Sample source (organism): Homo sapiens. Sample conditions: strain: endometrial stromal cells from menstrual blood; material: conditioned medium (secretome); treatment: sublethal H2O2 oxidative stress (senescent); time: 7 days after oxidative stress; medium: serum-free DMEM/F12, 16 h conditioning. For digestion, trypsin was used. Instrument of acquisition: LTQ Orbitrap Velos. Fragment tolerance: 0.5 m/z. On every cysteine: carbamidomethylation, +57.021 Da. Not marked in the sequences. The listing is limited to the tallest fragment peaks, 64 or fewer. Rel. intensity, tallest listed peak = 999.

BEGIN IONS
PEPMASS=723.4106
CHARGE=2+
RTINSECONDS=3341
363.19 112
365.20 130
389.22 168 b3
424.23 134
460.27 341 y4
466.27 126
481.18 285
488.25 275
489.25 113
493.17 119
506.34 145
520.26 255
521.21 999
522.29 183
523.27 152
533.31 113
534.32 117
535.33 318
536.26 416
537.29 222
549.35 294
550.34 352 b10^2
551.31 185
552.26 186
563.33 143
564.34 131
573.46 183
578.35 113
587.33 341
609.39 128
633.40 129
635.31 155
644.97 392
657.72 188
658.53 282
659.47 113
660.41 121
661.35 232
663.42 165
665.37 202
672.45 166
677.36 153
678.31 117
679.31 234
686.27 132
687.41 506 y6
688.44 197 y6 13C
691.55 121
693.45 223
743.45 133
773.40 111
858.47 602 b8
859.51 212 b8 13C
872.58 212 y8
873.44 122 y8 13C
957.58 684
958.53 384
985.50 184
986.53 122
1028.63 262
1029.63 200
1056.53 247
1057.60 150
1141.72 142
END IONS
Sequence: YQPKGGQVQIVTK
Confidence: 55%
Precursor neutral mass: 1444.807 Da